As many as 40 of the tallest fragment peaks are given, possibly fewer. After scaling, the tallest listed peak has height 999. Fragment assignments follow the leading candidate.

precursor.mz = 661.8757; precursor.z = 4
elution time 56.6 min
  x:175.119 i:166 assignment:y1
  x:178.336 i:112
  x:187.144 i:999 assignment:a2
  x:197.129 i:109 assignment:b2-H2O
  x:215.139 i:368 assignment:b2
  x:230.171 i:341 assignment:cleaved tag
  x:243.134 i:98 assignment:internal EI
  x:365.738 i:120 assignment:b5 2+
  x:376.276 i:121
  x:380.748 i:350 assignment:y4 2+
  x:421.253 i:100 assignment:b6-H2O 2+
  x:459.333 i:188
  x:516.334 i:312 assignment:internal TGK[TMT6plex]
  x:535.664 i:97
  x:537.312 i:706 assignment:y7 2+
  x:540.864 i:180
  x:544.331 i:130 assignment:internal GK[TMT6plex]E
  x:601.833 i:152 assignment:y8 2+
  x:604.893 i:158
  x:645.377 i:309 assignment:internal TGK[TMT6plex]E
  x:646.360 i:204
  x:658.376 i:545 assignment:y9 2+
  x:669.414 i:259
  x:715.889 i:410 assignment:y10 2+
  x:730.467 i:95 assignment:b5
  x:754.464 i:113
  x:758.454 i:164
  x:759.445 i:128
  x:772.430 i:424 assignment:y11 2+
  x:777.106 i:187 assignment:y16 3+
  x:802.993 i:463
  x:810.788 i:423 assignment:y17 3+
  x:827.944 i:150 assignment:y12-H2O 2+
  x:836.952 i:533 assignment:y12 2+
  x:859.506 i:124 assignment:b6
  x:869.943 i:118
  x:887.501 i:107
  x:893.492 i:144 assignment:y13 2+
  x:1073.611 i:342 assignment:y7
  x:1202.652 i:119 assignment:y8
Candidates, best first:
* TLTGK[TMT6plex]EIEIDIEPTDK[TMT6plex]VER (0.99)
Modifications: a TMT 6/10/11-plex tag on K5 and a TMT 6/10/11-plex tag on K16; Monoisotopic mass: 2643.4737 Da; Mass error: +0.0 ppm; Intensity explained: 76%; Species: Homo sapiens; Measured neutral mass: 2643.474 Da

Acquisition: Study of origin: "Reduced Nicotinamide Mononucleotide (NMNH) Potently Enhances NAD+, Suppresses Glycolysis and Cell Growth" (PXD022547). The sample was obtained from Homo sapiens. The sample: material: cultured cells. Proteolysis: trypsin. Acquisition details: instrument Orbitrap Fusion Lumos, fragmentation HCD.